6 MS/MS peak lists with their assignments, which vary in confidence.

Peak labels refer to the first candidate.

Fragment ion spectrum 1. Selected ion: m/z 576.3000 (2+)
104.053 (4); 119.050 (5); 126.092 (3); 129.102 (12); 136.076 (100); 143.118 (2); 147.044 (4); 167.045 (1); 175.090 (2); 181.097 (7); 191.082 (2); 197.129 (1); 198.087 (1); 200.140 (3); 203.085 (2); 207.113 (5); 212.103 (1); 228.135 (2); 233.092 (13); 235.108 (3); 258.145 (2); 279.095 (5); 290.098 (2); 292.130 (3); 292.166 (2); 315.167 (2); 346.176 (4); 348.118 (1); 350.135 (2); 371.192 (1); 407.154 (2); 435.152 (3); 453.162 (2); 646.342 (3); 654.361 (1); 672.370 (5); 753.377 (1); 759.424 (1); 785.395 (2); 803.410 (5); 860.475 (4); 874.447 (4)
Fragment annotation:
| m/z | ion |
|---|---|
| 646.342 | y6 |
| 759.424 | y7 +L |
| 860.475 | y8 +T |
| 292.130 | b2 +YQ |
| 129.102 | y1-H2O |
| 258.145 | y2-H2O |
| 315.167 | y6-NH3^2 |
| 228.135 | int LGG |
| 371.192 | int LGGE[+14.0157] |
| 136.076 | immonium Y |
ID: YQTLGGE[+14.0157]IEK
Estimated confidence: less likely
Other contenders: nothing close

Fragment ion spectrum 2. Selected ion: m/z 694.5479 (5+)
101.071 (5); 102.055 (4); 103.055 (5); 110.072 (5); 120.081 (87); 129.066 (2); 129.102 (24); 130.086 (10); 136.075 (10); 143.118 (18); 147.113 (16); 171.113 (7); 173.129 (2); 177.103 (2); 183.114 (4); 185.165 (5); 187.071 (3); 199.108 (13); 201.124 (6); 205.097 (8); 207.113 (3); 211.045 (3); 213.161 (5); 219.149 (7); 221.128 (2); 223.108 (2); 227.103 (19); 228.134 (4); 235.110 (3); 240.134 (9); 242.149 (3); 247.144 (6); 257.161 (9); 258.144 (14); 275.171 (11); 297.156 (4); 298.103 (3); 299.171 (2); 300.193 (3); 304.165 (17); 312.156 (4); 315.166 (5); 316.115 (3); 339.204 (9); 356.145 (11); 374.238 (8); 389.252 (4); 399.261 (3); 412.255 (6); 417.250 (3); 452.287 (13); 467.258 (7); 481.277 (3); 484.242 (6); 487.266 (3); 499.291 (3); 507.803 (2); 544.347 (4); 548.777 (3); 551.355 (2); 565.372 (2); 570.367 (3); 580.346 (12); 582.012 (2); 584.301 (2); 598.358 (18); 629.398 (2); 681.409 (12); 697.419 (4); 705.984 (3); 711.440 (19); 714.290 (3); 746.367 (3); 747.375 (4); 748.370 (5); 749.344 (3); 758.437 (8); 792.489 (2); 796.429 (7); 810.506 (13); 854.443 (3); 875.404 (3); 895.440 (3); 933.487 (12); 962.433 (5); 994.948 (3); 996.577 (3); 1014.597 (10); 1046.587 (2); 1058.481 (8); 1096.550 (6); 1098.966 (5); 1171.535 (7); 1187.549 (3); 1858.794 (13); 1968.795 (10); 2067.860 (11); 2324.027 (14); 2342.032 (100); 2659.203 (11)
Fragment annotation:
| m/z | ion |
|---|---|
| 147.113 | y1 +K |
| 275.171 | y2 +Q |
| 374.238 | y3 +V |
| 544.347 | y5 +GI |
| 681.409 | y6 +H |
| 796.429 | y7 +D |
| 933.487 | y8 +H |
| 1096.550 | y9 +Y |
| 548.777 | y9^2 |
| 584.301 | y10^2 +A |
| 1858.794 | y16 |
| 1058.481 | y18^2 +EK |
| 705.984 | y18^3 |
| 2342.032 | y20 +PE |
| 1171.535 | y20^2 |
| 2659.203 | y23 +FGI |
| 171.113 | b2 +LG |
| 412.255 | b4 +IQ |
| 499.291 | b5 +S |
| 598.358 | b6 +V |
| 711.440 | b7 +I |
| 810.506 | b8 +V |
| 1014.597 | b10 +FG |
| 129.102 | y1-H2O |
| 130.086 | y1-NH3 |
| 257.161 | y2-H2O |
| 258.144 | y2-NH3 |
| 2324.027 | y20-H2O |
| 481.277 | b5-H2O |
| 580.346 | b6-H2O |
| 792.489 | b8-H2O |
| 996.577 | b10-H2O |
| 143.118 | a2 |
| 177.103 | int FG-CO |
| 185.165 | int VI-CO |
| 199.108 | int PE-CO |
| 205.097 | int FG |
| 213.161 | int VI |
| 219.149 | int VF-CO |
| 227.103 | int PE |
| 228.134 | int VQ |
| 242.149 | int IQ |
| 247.144 | int VF |
| 297.156 | int QSV-H2O |
| 299.171 | int GIQ |
| 300.193 | int SVI |
| 304.165 | int VFG |
| 315.166 | int QSV |
| 356.145 | int PEE |
| 399.261 | int SVIV |
| 417.250 | int IVFG |
| 484.242 | int PEEK |
| 714.290 | int PEEKDD |
| 101.071 | immonium Q |
| 102.055 | immonium E |
| 110.072 | immonium H |
| 120.081 | immonium F |
| 136.075 | immonium Y |
ID: LGIQSVIVFGIPEEKDDC[+71.0371]GTQ[+0.9840]AYHDHGIVQK
Estimated confidence: more likely than not
Other contenders: nothing close

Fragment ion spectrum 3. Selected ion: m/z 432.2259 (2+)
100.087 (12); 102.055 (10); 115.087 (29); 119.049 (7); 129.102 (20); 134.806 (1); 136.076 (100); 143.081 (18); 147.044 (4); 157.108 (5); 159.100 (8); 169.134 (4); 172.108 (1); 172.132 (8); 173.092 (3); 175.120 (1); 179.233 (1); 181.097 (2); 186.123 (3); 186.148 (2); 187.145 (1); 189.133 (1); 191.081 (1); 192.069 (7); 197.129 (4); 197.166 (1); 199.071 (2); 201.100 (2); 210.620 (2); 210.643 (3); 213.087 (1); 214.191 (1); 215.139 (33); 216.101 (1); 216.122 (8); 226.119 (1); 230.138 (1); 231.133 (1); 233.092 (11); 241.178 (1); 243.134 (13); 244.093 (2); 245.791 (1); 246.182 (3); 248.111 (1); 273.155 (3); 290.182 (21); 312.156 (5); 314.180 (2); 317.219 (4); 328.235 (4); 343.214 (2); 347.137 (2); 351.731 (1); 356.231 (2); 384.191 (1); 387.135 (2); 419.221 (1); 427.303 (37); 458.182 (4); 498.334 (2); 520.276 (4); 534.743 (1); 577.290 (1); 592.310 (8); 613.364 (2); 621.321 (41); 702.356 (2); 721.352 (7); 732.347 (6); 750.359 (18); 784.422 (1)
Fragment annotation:
| m/z | ion |
|---|---|
| 189.133 | y1 +R[+14.0157] |
| 290.182 | y2 +T |
| 419.221 | y3 +E |
| 520.276 | y4 +T |
| 621.321 | y5 +T |
| 750.359 | y6 +E |
| 243.134 | b2 +IE |
| 172.108 | y1-NH3 |
| 273.155 | y2-NH3 |
| 732.347 | y6-H2O |
| 215.139 | a2 |
| 102.055 | immonium E |
ID: IETTETR[+14.0157]
Estimated confidence: highly likely
Other contenders: nothing close

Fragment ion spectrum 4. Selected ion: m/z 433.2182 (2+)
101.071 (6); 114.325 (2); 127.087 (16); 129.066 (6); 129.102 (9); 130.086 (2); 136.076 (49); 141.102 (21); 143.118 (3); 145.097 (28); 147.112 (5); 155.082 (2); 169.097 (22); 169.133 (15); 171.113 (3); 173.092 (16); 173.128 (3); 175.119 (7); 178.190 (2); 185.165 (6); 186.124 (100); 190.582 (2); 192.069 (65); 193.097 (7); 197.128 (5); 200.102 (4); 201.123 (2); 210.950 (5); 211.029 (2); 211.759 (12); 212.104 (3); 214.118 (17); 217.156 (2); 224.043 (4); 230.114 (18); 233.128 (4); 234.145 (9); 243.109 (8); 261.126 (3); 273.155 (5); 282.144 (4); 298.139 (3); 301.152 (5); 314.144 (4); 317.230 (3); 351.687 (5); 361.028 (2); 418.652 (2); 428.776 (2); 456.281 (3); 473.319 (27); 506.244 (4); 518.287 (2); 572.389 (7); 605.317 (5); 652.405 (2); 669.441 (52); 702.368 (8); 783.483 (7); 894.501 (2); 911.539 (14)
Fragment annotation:
| m/z | ion |
|---|---|
| 147.112 | y1 +K |
| 234.145 | y2 +S |
| 506.244 | y4 +E[+14.0157]E |
| 605.317 | y5 +V |
| 702.368 | y6 +P |
| 351.687 | y6^2 |
| 261.126 | b2 +YP |
| 129.102 | y1-H2O |
| 130.086 | y1-NH3 |
| 243.109 | b2-H2O |
| 233.128 | a2 |
| 136.076 | immonium Y |
ID: YPVE[+14.0157]ESK
Estimated confidence: less likely
Other contenders: YPVEE[+14.0157]SK - less likely
The doubt is over which residue is modified.

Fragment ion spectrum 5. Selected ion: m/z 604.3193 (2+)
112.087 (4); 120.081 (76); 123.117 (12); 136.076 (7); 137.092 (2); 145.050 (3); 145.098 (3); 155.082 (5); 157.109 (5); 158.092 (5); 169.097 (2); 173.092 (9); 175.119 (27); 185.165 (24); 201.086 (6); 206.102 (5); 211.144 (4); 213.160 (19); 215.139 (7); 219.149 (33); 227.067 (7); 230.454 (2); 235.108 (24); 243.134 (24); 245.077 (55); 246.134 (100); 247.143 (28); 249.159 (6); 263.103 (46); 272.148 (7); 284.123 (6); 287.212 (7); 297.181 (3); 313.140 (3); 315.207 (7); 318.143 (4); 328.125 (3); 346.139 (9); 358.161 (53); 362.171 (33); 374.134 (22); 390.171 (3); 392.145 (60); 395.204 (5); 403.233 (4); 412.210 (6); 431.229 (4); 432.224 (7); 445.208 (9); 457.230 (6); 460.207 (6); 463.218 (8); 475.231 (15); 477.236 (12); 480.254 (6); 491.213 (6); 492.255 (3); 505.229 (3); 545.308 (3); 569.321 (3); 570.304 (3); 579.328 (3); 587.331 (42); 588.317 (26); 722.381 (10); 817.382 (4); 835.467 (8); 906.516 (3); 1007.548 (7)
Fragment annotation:
| m/z | ion |
|---|---|
| 175.119 | y1 +R |
| 480.254 | y4 +FAS |
| 579.328 | y5 +V |
| 722.381 | y6 +E[+14.0157] |
| 835.467 | y7 +L |
| 906.516 | y8 +A |
| 1007.548 | y9 +T |
| 201.086 | b2 +AE |
| 157.109 | y1-H2O |
| 158.092 | y1-NH3 |
| 284.123 | b3-H2O |
| 173.092 | a2 |
| 112.087 | immonium R-NH3 |
| 120.081 | immonium F |
ID: AETALE[+14.0157]VFASR
Estimated confidence: more likely than not
Other contenders: nothing close

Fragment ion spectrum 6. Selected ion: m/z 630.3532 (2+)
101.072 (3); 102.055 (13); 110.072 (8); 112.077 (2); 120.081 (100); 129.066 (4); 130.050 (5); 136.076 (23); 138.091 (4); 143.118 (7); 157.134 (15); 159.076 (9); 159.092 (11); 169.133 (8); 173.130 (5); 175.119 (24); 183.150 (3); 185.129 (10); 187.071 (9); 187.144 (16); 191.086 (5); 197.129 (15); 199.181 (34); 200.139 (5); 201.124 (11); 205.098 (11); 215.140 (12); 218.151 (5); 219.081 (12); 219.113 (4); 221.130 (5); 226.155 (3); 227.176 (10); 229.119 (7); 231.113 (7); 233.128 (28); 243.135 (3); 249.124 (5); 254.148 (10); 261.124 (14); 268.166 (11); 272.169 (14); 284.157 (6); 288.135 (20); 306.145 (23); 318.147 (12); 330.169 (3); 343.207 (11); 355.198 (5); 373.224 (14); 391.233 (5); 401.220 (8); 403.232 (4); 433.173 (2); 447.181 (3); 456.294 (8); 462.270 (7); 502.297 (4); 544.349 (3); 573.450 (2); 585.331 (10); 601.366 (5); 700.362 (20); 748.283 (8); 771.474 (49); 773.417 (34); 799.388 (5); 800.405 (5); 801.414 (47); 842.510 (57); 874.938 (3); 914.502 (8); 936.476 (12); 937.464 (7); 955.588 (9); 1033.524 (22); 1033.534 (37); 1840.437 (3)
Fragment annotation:
| m/z | ion |
|---|---|
| 175.119 | y1 +R |
| 502.297 | y4 +E[+14.0157]AL |
| 601.366 | y5 +V |
| 773.417 | y7 +GD |
| 936.476 | y8 +Y |
| 1033.534 | y9 +P |
| 227.176 | b2 +LI |
| 199.181 | a2 |
| 136.076 | immonium Y |
ID: LIPYGDVE[+14.0157]ALR
Estimated confidence: highly likely
Other contenders: nothing close

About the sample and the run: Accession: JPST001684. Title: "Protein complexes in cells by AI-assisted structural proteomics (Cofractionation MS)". Source species: Bacillus subtilis subsp. subtilis str. 168. Protease used: trypsin. Instrument used: Q Exactive.